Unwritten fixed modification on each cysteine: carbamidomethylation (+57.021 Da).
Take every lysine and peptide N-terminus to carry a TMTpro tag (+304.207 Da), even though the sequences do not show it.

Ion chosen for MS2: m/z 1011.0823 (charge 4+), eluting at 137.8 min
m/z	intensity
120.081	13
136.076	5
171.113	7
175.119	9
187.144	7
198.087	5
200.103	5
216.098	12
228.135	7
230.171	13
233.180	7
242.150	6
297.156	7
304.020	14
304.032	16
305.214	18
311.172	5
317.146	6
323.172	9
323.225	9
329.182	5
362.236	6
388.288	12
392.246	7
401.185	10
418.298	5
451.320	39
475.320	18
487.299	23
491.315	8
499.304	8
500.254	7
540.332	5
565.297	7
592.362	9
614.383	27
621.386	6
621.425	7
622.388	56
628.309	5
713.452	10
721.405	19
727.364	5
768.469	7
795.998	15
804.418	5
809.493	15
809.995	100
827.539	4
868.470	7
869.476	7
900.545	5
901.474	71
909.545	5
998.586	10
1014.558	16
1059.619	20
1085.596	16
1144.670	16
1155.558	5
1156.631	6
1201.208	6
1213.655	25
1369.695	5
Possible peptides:
* GIFPPQLEKPTMAVIGLVQSLGAAIPTTDLQAR (90%)
Modified residues: only the fixed ones | Chemical formula: C171[13C]14H308N42[15N]4O51S | Precursor error: +0.2 ppm | Explained intensity: 61% | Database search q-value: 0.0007 | Protein: Flavin-containing monooxygenase 3 (Fmo3, Q9EQ76) | Position in protein: 355-387 | Measured neutral mass: 4040.300 Da
Peaks accounted for:
| m/z | ion |
|---|---|
| 120.081 | imm. F |
| 171.113 | int(AV) |
| 175.119 | y(1) |
| 198.087 | int(QS-H2O) |
| 200.103 | int(QA) |
| 216.098 | int(QS) |
| 228.135 | int(VQ) |
| 242.150 | int(QL) |
| 305.214 | whole tag |
| 311.172 | int(QSL-H2O) |
| 323.172 | int(PPQ) |
| 329.182 | int(QSL) |
| 362.236 | b(1) |
| 401.185 | int(PTMA) |
| 475.320 | b(2) |
| 487.299 | y(4) |
| 500.254 | int(PTMAV) |
| 565.297 | int(PPQLE) |
| 622.388 | b(3) |
| 804.418 | y(7) |
| 809.995 | b(9)^2 |
| 900.545 | int(PQLEK) |
| 901.474 | y(8) |
| 1014.558 | y(9) |
| 1059.619 | b(14)^2 |
| 1085.596 | y(10) |
| 1144.670 | b(16)^2 |
| 1156.631 | y(11) |
| 1201.208 | b(17)^2 |
| 1213.655 | y(12) |

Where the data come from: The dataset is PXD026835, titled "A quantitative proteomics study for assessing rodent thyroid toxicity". The origin of the sample is Rattus norvegicus. Sample details: strain: Wistar (RjHan:WI), male; material: liver; fraction: 1. The protein sample was treated with trypsin for digestion. Data were collected with HCD fragmentation on Q Exactive HF.